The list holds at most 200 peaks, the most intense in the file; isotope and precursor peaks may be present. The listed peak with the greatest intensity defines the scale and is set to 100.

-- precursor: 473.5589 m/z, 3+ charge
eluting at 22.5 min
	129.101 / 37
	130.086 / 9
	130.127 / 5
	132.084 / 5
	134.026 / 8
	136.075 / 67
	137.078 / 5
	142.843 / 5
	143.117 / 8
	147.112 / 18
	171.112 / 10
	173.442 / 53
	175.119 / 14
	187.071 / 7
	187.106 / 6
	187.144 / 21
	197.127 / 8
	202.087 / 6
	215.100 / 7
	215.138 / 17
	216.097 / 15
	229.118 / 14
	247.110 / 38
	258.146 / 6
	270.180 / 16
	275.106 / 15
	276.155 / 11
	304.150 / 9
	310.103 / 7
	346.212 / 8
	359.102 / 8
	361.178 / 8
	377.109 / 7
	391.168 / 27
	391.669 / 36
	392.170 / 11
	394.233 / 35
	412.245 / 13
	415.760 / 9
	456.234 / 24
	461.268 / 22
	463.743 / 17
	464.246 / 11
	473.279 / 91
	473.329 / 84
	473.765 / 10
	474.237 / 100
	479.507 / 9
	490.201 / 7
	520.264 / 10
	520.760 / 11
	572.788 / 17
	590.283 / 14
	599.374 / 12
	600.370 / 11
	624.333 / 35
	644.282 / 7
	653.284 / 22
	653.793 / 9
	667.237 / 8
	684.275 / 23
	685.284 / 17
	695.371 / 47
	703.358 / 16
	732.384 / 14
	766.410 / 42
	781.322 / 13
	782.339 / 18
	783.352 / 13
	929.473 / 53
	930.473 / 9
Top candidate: IC[Carboxymethyl]SQYAAYGKEK (very high)
Formula: C62H95N15O21S | Monoisotopic mass: 1417.6548 Da | Error: +0.1 ppm | Intensity explained: 39% | Backbone bonds with an ion: 9 of 11 | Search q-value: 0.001 | From protein: Vitamin D-binding protein (GC, Q3MHN5) | Neutral mass: 1417.655 Da
Assigned peaks:
* 129.101 = y1-H2O
* 130.086 = y1-NH3
* 136.075 = Y immonium
* 137.078 = Y immonium M+1
* 147.112 = y1
* 216.097 = internal-SQ
* 247.110 = a2
* 258.146 = y2-H2O
* 275.106 = b2
* 276.155 = y2
* 359.102 = internal-C[Carboxymethyl]SQ-H2O
* 377.109 = internal-C[Carboxymethyl]SQ
* 456.234 = y8-H2O(2+)
* 461.268 = y4
* 490.201 = b4
* 520.264 = y9-H2O(2+)
* 520.760 = y9-NH3(2+)
* 572.788 = y10(2+)
* 624.333 = y5
* 644.282 = y11-H2O(2+)
* 653.284 = y11(2+)
* 695.371 = y6
* 766.410 = y7
* 929.473 = y8
* 930.473 = y8 M+1

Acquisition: The sample comes from Homo sapiens. Sample details: strain: adipose-derived mesenchymal stromal cells; material: conditioned medium; treatment: none (resting); extract: proteins retained on 3 kDa filter. The peptides result from digestion with trypsin. The instrument was Orbitrap Fusion.